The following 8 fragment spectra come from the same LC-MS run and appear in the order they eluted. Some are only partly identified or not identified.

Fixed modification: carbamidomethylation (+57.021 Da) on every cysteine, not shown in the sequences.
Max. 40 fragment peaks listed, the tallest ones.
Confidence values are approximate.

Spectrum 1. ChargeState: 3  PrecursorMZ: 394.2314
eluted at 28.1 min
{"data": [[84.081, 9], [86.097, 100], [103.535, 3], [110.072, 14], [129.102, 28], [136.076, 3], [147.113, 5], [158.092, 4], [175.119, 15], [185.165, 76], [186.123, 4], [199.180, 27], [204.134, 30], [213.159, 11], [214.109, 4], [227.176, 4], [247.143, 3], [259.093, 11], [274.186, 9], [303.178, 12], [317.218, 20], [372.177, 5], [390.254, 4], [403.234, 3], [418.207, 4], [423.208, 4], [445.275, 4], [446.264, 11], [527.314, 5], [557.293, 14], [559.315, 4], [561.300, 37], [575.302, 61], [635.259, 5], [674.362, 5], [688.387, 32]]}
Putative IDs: not identified

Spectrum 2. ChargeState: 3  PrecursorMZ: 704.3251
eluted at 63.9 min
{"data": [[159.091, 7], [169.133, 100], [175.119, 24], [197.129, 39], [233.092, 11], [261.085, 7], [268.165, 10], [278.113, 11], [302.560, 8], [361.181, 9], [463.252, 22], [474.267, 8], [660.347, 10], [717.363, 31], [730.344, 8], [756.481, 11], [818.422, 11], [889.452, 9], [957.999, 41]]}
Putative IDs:
1) YNPPHGGPADTDATGWIADR (strong, 90%)
Annotated peaks: [(159.091, "Imm-W"), (175.119, "y1"), (261.085, "b2-NH3"), (278.113, "b2"), (361.181, "y3"), (474.267, "y4"), (660.347, "y5"), (717.363, "y6"), (818.422, "y7"), (889.452, "y8")]

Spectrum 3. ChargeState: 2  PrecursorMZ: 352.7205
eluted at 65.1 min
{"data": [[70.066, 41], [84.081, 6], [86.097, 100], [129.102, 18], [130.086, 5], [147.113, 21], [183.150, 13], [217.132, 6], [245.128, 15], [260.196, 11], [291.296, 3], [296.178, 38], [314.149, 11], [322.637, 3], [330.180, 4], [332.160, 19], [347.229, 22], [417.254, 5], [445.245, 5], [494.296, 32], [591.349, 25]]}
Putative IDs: no reliable match

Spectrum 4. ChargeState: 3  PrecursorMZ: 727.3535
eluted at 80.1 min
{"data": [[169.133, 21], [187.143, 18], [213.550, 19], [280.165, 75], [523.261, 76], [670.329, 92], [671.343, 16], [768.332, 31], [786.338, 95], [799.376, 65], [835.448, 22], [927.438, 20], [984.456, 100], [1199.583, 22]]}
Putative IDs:
1) THLM[Oxidation]DATPVTLGQEFGGYAR (strong, 90%)
Annotated peaks: [(523.261, "y5"), (670.329, "y6"), (768.332, "b7-H2O"), (786.338, "b7"), (799.376, "y7"), (927.438, "y8"), (984.456, "y9")]

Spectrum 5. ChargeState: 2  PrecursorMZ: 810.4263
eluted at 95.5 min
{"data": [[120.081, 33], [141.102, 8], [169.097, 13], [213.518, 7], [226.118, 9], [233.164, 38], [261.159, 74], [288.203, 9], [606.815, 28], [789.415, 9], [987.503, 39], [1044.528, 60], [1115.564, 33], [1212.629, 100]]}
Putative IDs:
1) LFFPAGPTGSVEELR (very strong, 99%)
Annotated peaks: [(120.081, "Imm-F"), (141.102, "internal PA-CO"), (169.097, "internal PA"), (226.118, "internal PAG"), (233.164, "a2"), (261.159, "b2"), (288.203, "y2"), (606.815, "y12^2"), (789.415, "y7"), (987.503, "y9"), (1044.528, "y10"), (1115.564, "y11"), (1212.629, "y12")]

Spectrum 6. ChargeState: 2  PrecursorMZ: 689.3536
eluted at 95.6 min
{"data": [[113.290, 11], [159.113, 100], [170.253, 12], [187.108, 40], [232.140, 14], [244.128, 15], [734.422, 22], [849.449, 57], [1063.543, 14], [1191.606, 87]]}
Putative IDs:
1) SVGADVDFLIEGR (very strong, 99%)
Annotated peaks: [(159.113, "a2"), (187.108, "b2"), (232.140, "y2"), (244.128, "b3"), (734.422, "y6"), (849.449, "y7"), (1063.543, "y9"), (1191.606, "y11")]

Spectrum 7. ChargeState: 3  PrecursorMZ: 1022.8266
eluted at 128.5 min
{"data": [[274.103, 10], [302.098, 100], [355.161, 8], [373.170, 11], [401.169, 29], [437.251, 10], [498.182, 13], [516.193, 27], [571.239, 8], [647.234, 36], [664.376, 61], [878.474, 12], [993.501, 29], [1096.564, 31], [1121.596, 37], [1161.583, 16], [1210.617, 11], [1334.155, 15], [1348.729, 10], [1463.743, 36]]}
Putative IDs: unidentified

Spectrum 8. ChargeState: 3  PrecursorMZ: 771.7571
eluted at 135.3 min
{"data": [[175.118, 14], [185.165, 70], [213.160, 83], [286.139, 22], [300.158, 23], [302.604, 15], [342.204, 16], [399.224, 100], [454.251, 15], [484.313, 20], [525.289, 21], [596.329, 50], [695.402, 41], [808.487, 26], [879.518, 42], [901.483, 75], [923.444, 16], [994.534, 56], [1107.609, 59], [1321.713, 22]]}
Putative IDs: none found

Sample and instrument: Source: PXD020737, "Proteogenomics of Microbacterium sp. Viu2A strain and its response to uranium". The sample originates from Microbacterium sp. Sample details: strain: Viu2A. Digested with trypsin. The measurements were made on Q Exactive HF.